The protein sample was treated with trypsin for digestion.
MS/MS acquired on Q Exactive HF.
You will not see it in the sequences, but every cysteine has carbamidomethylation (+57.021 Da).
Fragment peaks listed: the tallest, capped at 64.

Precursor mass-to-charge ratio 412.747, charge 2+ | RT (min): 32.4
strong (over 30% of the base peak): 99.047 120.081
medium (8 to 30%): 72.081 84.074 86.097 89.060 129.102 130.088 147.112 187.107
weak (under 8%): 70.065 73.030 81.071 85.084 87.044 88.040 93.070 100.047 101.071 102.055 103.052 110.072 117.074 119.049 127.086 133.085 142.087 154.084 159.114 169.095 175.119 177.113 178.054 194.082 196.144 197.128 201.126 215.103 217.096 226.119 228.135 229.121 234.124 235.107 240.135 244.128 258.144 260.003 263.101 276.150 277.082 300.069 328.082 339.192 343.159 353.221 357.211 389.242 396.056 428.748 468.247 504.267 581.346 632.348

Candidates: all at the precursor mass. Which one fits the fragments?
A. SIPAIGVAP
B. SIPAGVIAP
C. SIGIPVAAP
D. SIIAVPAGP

It is C, SIGIPVAAP. b and y ions matched: 2 for A, 2 for B, 4 for C and 2 for D.

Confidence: high, 95%
Peak identities: 70.065 (immonium P) | 72.081 (immonium V) | 86.097 (immonium L/I) | 187.107 (y2) | 201.126 (b2) | 240.135 (b3-H2O) | 258.144 (b3) | 353.221 (b4-H2O) | 357.211 (y4)